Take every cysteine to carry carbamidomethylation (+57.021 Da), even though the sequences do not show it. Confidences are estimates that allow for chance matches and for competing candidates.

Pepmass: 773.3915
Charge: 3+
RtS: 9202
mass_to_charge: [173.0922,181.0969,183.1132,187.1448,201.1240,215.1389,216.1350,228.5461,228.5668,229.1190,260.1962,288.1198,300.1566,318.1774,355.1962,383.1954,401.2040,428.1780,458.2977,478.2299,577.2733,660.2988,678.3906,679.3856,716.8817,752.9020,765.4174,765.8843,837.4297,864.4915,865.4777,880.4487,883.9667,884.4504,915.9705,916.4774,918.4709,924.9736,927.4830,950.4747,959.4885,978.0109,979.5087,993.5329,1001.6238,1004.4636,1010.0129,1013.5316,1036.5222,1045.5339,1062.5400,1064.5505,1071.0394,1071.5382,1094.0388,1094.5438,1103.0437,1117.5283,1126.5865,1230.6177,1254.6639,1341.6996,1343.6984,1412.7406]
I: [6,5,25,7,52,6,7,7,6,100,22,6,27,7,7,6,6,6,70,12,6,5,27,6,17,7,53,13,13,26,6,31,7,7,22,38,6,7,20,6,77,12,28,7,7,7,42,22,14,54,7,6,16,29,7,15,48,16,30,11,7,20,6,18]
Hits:
1. IDATSASM[Oxidation]LASKFDVSGYPTIK - 99%
Modified residues: oxidation on M8; Formula: C102H164N24O35S; Mass error: +0.6 ppm; Matched intensity: 82%; Bonds covered: 16 of 21; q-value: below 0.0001; Organism: Mus musculus; Residues the ladder does not order: S7-L9, G17-Y18, P19-T20, I21-K22
Assigned peaks:
internal AT 173.0922
internal TI-CO 187.1448
a2+ 201.1240
internal TI 215.1389
internal SK 216.1350
b2+ 229.1190
y2+ 260.1962
internal DAT 288.1198
b3+ 300.1566
b4-H2O+ 383.1954
b4+ 401.2040
y4+ 458.2977
internal SKFD 478.2299
y6+ 678.3906
y7+ 765.4174
y8+ 864.4915
y16++ 880.4487
y17-CH4SO++ 883.9667
y17++ 915.9705
y17++ isotope 916.4774
y18-CH4SO++ 927.4830
y18-H2O++ 950.4747
y18++ 959.4885
y19-CH4SO++ 978.0109
y9+ 979.5087
y19++ 1010.0129
y20-CH4SO++ 1013.5316
y20-H2O++ 1036.5222
y20++ 1045.5339
y21-CH4SO++ 1071.0394
y21-CH4SO++ isotope 1071.5382
y21-H2O++ 1094.0388
y21-NH3++ 1094.5438
y21++ 1103.0437
y10+ 1126.5865
y11+ 1254.6639
y12+ 1341.6996
y13+ 1412.7406

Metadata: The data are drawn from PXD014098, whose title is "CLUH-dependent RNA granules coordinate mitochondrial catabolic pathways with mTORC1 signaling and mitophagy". The biological source of the sample is Mus musculus. Recorded for this sample: material: primary hepatocytes; genotype: liver-specific Cluh knockout. Digestion protease: trypsin. The measurements used Q Exactive as the mass spectrometer and HCD for fragmentation.